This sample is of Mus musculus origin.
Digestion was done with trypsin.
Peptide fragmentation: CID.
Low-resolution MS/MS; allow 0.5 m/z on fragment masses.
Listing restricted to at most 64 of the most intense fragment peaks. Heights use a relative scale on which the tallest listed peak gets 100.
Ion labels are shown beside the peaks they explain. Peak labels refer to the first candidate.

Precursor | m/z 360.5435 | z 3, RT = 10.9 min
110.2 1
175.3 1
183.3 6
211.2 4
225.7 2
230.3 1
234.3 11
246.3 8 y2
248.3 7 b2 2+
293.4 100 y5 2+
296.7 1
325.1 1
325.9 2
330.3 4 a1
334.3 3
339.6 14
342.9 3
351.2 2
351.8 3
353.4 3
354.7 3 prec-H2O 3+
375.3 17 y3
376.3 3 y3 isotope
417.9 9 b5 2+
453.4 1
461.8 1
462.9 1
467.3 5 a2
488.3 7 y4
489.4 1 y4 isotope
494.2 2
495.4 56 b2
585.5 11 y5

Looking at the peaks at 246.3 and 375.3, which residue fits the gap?
Difference 129.0, in line with glutamate (E) (residue mass 129.0).

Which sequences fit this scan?
[+229.1629]-QHPIEAR
Confidence in the match: confident, 99%
Lower-ranked matches: none

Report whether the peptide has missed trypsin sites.
No site was missed.